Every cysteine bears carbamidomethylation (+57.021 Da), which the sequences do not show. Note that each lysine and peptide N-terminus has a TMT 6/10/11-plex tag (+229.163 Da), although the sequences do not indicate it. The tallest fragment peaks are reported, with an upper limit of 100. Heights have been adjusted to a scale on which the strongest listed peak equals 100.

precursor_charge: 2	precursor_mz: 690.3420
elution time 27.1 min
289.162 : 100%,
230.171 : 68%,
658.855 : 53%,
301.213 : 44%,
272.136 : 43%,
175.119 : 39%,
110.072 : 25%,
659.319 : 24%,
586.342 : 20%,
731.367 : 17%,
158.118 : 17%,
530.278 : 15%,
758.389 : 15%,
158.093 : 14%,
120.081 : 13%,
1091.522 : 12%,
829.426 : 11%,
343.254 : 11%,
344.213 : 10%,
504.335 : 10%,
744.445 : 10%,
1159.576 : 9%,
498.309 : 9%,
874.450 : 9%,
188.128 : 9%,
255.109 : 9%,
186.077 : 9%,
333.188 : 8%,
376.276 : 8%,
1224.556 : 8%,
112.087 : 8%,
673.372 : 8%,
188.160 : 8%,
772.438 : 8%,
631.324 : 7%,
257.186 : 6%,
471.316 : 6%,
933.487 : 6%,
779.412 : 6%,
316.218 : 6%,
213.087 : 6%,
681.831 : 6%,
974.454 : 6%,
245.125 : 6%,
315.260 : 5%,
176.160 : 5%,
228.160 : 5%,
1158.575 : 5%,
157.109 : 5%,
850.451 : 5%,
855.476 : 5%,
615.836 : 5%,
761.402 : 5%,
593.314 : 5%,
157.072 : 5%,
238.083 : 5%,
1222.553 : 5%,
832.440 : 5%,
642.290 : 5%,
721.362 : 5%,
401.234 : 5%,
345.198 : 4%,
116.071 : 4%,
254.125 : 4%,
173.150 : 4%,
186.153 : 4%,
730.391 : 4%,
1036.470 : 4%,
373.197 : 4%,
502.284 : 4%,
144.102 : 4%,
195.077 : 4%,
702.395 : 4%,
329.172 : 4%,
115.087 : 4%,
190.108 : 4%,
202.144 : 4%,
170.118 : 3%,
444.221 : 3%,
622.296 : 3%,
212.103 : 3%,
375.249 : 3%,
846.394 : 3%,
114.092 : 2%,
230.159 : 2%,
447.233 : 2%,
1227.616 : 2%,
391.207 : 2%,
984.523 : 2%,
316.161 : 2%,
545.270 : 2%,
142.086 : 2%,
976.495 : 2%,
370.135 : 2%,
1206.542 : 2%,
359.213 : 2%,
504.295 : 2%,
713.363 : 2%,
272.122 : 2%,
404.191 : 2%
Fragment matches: [(175.119, "y1"), (289.162, "y2"), (404.191, "y3"), (622.296, "y5"), (721.362, "y6"), (1036.470, "y9"), (344.213, "b1"), (401.234, "b2"), (530.278, "b3"), (659.319, "b4"), (758.389, "b5"), (829.426, "b6"), (976.495, "b7"), (1091.522, "b8"), (157.109, "y1-H2O"), (158.093, "y1-NH3"), (272.136, "y2-NH3"), (642.290, "b4-NH3"), (316.218, "a1"), (502.284, "a3"), (631.324, "a4"), (730.391, "a5"), (681.831, "precursor-NH3^2+"), (112.087, "immonium R-NH3"), (120.081, "immonium F"), (230.171, "intact tag")]
Rank 1: NGEEVAFDNR
Confidence: secure
Modifications: only the fixed ones | Molecular formula: C55[13C]4H91N16[15N]O21 | Theoretical neutral mass: 1378.6680 Da | Observed mass: 1378.669 Da

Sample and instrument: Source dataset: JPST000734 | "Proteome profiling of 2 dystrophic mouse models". Organism(s): Mus musculus. Experimental condition: strain: C57BL/6 background; material: tibialis anterior muscle; health: mixed: healthy and Duchenne muscular dystrophy models; time: 80 weeks of age; multiplexed genotypes: wild type, mdx, mdx52 (3 mice each); fraction: IEF fraction 34. Proteins were subjected to digestion with trypsin. The spectra come from Q Exactive, and fragmentation was by HCD.